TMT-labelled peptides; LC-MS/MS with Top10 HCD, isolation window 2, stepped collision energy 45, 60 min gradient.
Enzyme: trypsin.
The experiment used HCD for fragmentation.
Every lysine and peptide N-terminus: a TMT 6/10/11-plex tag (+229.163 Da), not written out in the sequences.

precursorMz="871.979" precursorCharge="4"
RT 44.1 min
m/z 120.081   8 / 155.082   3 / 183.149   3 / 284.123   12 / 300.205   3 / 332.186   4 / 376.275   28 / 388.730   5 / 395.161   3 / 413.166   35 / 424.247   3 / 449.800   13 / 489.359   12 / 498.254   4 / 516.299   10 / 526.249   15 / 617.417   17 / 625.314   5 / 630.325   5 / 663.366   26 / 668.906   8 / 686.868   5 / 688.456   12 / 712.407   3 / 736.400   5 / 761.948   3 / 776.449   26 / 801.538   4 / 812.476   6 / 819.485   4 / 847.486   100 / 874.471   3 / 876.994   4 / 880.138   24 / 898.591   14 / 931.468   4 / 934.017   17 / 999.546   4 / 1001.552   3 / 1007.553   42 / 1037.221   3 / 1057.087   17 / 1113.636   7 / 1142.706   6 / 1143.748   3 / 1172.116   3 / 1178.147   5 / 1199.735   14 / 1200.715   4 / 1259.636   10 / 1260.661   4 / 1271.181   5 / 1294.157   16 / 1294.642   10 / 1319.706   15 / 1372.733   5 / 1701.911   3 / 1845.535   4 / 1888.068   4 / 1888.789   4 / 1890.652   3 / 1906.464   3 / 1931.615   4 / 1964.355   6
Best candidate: GTQFLAPGEELVFNETVSHGPFPLAQLK (very strong)
Matched intensity: 83%; Backbone bonds with an ion: 24 of 27; Observed mass: 3483.887 Da; Stretches of unproven order: G1-Q3, P21-F22
Fragment matches:
120.081	imm F
155.082	internal-PG
284.123	internal-PGE
376.275	y1
413.166	internal-PGEE
449.800	y6^2+
489.359	y2
516.299	b3
526.249	internal-PGEEL
617.417	y3
625.314	internal-PGEELV
663.366	b4
668.906	y10^2+
688.456	y4
712.407	y11^2+
761.948	y12^2+
776.449	b5
801.538	y5
812.476	y13^2+
847.486	b6
876.994	y14^2+
880.138	y22^3+
898.591	y6
934.017	y15^2+
1001.552	b8
1007.553	y16^2+
1057.087	y17^2+
1113.636	y18^2+
1142.706	y8
1178.147	y19^2+
1199.735	y9
1259.636	b10
1271.181	y21^2+
1294.157	b22^2+
1319.706	y22^2+
1372.733	b11